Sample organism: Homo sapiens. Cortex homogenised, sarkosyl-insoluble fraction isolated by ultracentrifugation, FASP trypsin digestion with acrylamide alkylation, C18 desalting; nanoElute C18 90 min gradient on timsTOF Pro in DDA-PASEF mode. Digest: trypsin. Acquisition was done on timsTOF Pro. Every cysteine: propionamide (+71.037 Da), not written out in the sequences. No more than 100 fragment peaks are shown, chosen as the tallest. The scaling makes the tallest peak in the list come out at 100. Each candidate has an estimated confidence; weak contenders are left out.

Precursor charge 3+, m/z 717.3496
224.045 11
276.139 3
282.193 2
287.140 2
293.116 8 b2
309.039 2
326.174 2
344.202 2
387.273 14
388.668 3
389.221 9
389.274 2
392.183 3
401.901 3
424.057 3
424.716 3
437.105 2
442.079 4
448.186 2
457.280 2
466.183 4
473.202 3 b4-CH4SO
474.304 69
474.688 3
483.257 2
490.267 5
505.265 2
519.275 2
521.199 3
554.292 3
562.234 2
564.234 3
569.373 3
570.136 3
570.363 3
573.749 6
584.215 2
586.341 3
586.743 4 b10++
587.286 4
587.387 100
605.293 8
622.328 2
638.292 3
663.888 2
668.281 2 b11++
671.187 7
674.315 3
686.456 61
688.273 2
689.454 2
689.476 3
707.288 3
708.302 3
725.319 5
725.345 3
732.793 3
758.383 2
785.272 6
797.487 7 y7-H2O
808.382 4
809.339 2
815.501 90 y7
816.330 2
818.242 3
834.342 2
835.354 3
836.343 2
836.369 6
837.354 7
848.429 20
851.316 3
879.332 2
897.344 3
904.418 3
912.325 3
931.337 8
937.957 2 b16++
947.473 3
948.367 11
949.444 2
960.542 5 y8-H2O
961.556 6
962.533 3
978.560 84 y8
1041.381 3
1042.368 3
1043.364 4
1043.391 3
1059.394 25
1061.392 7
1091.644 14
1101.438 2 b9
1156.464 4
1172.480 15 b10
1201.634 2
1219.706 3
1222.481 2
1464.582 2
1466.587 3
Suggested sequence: EYPM[Oxidation]YSGEKAYIQGLKEK
Probability: 80%
Observed mass: 2149.027 Da